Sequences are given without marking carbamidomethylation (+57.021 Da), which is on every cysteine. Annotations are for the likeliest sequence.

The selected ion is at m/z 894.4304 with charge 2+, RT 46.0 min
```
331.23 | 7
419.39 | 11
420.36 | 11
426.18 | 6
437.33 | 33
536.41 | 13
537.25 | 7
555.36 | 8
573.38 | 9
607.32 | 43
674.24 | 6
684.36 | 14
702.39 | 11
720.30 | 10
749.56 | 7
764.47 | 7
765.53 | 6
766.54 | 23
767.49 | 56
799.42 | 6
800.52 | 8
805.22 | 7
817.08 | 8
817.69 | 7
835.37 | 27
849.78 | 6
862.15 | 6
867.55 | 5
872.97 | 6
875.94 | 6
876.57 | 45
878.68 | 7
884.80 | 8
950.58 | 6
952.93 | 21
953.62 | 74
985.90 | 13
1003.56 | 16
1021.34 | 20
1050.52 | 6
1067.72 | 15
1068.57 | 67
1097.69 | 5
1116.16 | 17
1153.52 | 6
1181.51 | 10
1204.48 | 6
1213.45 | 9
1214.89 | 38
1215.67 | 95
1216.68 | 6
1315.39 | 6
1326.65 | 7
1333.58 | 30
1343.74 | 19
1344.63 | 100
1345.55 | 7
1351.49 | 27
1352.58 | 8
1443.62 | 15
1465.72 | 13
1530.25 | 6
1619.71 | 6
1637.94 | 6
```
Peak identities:
437.33 y4
536.41 y5 +V
607.32 y6 +A
767.49 y7 +C
953.62 y8 +W
1068.57 y9 +D
1215.67 y10 +F
1344.63 y11 +E
1443.62 y12 +V
573.38 b6
720.30 b7 +F
835.37 b8 +D
1181.51 b10 +WC
1465.72 b13 +AVN
1637.94 b15 +TA
419.39 y4-H2O
420.36 y4-NH3
749.56 y7-H2O
1050.52 y9-H2O
1326.65 y11-H2O
800.52 y14-H2O(2+)
426.18 b5-H2O
555.36 b6-H2O
702.39 b7-H2O
1003.56 b9-H2O
1333.58 b12-H2O
1619.71 b15-H2O
1153.52 a10
1216.68 y10 M+1
1345.55 y11 M+1
Assignment: IGSSVEFDWCAVNTAK(+4.03) (99%)
Modifications: a SILAC label on K16; Formula: C78H114[2H]4N20O26S; Calculated monoisotopic mass: 1786.8498 Da; Error: -2.0 ppm; Share of listed intensity explained: 64%; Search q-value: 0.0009

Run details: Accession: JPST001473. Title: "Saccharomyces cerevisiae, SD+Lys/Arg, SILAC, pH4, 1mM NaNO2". Organism(s): Saccharomyces cerevisiae. The study asks how nitrite-derived reactive nitrogen species impair yeast ethanol fermentation, focusing on tyrosine nitration of pyruvate decarboxylase Pdc1. For proteomics, a SILAC design was used: light-labelled untreated cells and heavy-labelled cells treated with 1 mM acidified nitrite for 1 h were mixed, separated by SDS-PAGE, and the gel slices were digested and analysed to find nitrated or aminotyrosine peptides. Sample details: material: whole cells; medium: SD medium pH 4.0 with arginine and lysine; time: 1 h; extract: SDS-PAGE gel slice, trypsin digest; silac mix: light untreated control and heavy 1 mM NaNO2. Proteins were proteolysed with trypsin. MS instrument: LTQ Orbitrap | fragmentation: CID. Low-resolution MS/MS; allow 0.5 m/z on fragment masses.